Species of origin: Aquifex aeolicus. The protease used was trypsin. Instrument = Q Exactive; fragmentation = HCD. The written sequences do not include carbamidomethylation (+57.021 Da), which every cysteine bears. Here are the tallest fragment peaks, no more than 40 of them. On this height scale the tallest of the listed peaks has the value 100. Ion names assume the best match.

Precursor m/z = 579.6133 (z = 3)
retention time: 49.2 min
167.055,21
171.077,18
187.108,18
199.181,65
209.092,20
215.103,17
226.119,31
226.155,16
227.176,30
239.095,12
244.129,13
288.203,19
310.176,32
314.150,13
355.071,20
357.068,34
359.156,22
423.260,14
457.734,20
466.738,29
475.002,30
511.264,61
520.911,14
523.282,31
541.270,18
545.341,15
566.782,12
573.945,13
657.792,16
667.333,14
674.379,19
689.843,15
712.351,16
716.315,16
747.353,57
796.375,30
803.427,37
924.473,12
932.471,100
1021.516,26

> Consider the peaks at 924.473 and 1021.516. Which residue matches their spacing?
The distance between the peaks is 97.043, which fits the residue mass of proline (P), 97.053.

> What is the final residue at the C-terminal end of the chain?
K, that is, lysine.

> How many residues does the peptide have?
14 residues.

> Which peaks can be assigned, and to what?
171.077 is b3-H2O++, 226.119 is b2-H2O, 244.129 is b2, 310.176 is y2, 359.156 is b3, 423.260 is y3, 511.264 is y8++, 541.270 is y13+++, 566.782 is y9-H2O++, 573.945 is p-NH3+++, 657.792 is b11++, 667.333 is y5, 689.843 is y11++, 712.351 is PKEEDI internal, 716.315 is b6, 747.353 is y12++, 796.375 is y6, 924.473 is y7, 1021.516 is y8

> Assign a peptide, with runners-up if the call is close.
1. DKDVEEPKEEDIYK (confidence 0.99)